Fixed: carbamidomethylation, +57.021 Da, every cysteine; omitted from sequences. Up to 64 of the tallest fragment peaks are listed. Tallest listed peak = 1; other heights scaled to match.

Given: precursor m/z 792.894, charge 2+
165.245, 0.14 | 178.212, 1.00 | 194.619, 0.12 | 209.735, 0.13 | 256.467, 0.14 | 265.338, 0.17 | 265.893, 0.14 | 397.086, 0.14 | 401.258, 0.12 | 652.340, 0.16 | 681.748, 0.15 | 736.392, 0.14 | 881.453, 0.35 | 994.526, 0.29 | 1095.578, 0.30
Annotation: 652.340 is y6, 881.453 is y8, 994.526 is y9, 1095.578 is y10
Proposed peptide: CSK[GG]TLTQGGVTYR - good, 90%
Mods: a diglycine remnant of ubiquitin on K3
Elemental formula: C65H109N21O23S
Theoretical neutral mass: 1583.7726 Da
Share of listed intensity explained: 32%
Backbone bonds with an ion: 4 of 12
Protein's organism: Homo sapiens
Neutral mass: 1583.773 Da
Order taken from the database: C1-K3, T6-Q7, G8-R13

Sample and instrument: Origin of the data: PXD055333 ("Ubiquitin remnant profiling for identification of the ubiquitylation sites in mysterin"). In terms of species, the sample is from Homo sapiens. Conditions of this sample: strain: HEK293T; material: cells; genotype: mysterin RING finger and ATPase mutant (H4014N/K2426A/K2775A) overexpression; extract: K-ε-GG ubiquitin remnant peptide enrichment. For digestion, trypsin was used. The fragmentation method was HCD, and the measurements were made on Orbitrap Fusion Lumos.